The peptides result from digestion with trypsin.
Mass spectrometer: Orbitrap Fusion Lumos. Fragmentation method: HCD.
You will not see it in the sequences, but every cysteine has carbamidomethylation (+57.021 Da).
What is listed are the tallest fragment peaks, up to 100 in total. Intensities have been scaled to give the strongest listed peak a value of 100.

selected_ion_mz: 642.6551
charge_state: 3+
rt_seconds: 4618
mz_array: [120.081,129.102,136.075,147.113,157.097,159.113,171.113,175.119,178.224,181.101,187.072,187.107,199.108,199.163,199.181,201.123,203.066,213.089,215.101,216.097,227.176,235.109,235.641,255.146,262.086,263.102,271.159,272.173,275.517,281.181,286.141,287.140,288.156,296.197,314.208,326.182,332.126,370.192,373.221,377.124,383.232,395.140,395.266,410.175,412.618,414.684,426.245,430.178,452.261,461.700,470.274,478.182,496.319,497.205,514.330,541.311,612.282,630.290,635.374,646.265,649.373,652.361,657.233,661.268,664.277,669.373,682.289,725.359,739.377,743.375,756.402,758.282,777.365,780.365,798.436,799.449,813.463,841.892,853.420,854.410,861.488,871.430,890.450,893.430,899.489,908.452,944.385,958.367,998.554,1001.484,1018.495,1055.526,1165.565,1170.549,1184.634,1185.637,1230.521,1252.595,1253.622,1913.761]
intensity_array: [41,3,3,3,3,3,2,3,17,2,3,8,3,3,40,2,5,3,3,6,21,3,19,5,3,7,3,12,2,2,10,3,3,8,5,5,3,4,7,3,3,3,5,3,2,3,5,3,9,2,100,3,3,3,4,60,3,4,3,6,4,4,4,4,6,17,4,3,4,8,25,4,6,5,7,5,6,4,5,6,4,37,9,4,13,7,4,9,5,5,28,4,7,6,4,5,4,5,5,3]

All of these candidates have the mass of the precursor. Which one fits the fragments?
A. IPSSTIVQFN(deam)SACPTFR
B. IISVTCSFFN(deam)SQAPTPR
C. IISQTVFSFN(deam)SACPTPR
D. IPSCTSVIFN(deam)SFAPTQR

Result: B, IISVTCSFFN(deam)SQAPTPR. Count the b and y ions that match: 1 for A, 19 for B, 7 for C and 1 for D.

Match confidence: 99%
Peak annotations: 175.119 = y1; 272.173 = y2; 373.221 = y3; 470.274 = y4; 235.641 = y4++; 541.311 = y5; 271.159 = y5++; 669.373 = y6; 756.402 = y7; 871.430 = y8; 1018.495 = y9; 1165.565 = y10; 1252.595 = y11; 227.176 = b2; 314.208 = b3; 514.330 = b5; 908.452 = b8; 1055.526 = b9; 1170.549 = b10; 255.146 = y2-NH3; 452.261 = y4-H2O; 326.182 = y6-H2O++; 739.377 = y7-NH3; 370.192 = y7-NH3++; 853.420 = y8-H2O; 854.410 = y8-NH3; 296.197 = b3-H2O; 395.266 = b4-H2O; 496.319 = b5-H2O; 743.375 = b7-H2O; 890.450 = b8-H2O; 199.181 = a2; 159.113 = int SV-CO; 171.113 = int PT-CO; 187.107 = int SV; 199.108 = int PT; 201.123 = int IS; 203.066 = int N(deam)S; 216.097 = int SQ; 235.109 = int SF; 262.086 = int TC; 263.102 = int FN(deam); 288.156 = int SVT; 395.140 = int CSF; 410.175 = int FFN(deam); 497.205 = int SFFN(deam); 120.081 = Imm-F